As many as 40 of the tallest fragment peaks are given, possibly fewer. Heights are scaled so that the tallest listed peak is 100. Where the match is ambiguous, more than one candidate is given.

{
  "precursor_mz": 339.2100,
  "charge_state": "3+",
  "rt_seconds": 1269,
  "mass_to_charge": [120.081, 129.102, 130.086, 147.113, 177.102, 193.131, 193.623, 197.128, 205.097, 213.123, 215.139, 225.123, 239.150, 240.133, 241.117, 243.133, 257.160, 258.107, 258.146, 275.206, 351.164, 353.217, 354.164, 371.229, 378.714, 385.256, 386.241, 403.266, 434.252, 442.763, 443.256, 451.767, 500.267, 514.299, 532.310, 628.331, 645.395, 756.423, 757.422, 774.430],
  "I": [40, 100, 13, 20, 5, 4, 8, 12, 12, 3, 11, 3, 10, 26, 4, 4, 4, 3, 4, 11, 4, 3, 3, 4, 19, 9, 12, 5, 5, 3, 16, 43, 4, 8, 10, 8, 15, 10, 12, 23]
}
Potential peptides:
1) IKELEQKK, confident
Mods: none | Molecular formula: C45H82N12O14 | Bonds covered: 7 of 7 | Protein match: Prefoldin subunit 1 (PFDN1, O60925) | Location: 91-98 | Observed mass: 1014.608 Da | Stretches of unproven order: none
Assigned peaks: {"147.113": "y_1", "275.206": "y_2", "403.266": "y_3", "532.310": "y_4", "645.395": "y_5", "774.430": "y_6", "451.767": "y_7^2", "371.229": "b_3", "129.102": "y_1-H2O", "130.086": "y_1-NH3", "385.256": "y_3-H2O", "386.241": "y_3-NH3", "193.623": "y_3-NH3^2", "514.299": "y_4-H2O", "258.146": "y_4-NH3^2", "756.423": "y_6-H2O", "757.422": "y_6-NH3", "378.714": "y_6-H2O^2", "442.763": "y_7-H2O^2", "443.256": "y_7-NH3^2", "353.217": "b_3-H2O", "215.139": "int(EL-CO)", "225.123": "int(EL-H2O)", "243.133": "int(EL)", "257.160": "int(QK)", "258.107": "int(EQ)", "500.267": "int(KELE)"}

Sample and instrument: The sample derives from Homo sapiens. Digestion was done with trypsin. These are HCD spectra.